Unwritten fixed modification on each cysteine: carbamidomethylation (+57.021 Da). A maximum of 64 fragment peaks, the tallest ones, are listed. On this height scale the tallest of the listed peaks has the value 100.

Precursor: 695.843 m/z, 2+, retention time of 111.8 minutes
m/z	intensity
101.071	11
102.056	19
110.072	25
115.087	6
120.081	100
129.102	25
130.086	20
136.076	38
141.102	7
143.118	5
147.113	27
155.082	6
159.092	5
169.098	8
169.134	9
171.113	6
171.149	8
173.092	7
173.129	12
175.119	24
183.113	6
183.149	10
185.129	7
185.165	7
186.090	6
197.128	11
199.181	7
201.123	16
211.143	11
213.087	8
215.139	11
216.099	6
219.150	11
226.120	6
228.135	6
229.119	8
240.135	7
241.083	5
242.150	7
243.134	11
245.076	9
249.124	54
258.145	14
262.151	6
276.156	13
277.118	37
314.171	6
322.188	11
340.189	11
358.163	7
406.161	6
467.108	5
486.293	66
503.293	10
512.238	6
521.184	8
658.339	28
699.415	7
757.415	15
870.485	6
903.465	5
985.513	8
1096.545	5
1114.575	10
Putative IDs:
1. FEEDLVGDPLEK, probability 0.99
Backbone bonds with an ion: 8 of 11 | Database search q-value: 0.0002 | Protein match: Probable manganese-transporting ATPase catp-8 (catp-8, P90747) | Protein positions: 531-542 | Organism: Caenorhabditis elegans
Ions assigned:
147.113: y1
276.156: y2
486.293: y4
658.339: y6
757.415: y7
870.485: y8
985.513: y9
1114.575: y10
277.118: b2
406.161: b3
521.184: b4
129.102: y1-H2O
130.086: y1-NH3
258.145: y2-H2O
1096.545: y10-H2O
249.124: a2
183.149: int. PL-CO
201.123: int. DL-CO
211.143: int. PL
213.087: int. DP
215.139: int. LE-CO
229.119: int. DL
243.134: int. LE
245.076: int. ED
340.189: int. PLE
358.163: int. EDL
102.056: immonium E
120.081: immonium F

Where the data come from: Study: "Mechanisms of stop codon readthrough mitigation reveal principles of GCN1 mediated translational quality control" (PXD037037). Organisms in this study: Caenorhabditis elegans and Homo sapiens. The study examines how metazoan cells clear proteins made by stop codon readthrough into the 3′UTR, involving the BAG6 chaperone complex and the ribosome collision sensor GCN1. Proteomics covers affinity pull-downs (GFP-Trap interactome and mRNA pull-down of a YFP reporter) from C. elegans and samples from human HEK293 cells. Proteins were subjected to digestion with trypsin. Recorded with HCD fragmentation (instrument: Q Exactive HF).